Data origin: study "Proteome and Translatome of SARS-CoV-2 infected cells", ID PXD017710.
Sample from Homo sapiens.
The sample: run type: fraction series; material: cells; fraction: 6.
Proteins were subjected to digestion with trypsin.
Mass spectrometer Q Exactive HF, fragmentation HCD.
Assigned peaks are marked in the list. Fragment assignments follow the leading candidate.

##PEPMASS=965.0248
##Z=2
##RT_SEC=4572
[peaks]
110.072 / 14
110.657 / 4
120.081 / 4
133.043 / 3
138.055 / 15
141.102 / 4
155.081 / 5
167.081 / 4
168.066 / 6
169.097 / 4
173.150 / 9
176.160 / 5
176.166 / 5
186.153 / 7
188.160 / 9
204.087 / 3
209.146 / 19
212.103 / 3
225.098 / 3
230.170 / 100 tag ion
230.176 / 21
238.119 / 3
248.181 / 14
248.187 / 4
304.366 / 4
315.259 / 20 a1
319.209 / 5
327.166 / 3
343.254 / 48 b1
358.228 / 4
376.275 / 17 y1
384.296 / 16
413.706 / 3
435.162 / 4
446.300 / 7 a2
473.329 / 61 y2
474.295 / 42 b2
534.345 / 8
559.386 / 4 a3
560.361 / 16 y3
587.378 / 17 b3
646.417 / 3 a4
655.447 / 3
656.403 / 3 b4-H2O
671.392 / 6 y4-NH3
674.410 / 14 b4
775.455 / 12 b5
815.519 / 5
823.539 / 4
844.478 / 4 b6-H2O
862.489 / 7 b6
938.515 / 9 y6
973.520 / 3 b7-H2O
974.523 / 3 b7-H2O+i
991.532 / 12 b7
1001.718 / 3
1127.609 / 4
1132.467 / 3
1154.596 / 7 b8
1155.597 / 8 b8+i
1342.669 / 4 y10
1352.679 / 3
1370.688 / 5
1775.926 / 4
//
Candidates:
1. (tmt)-LMLSTSEYSQSPK(tmt) (prob. 99%)
Mods: a TMT 6/10/11-plex tag on the N-terminus and a TMT 6/10/11-plex tag on K13
Precursor error: +1.0 ppm
Backbone bonds with an ion: 11 of 12
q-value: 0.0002
Source protein: TP53-binding protein 1 (TP53BP1, Q12888)
Taxon: Homo sapiens
Neutral mass: 1928.035 Da
Residues whose order the peaks leave open: S9-Q10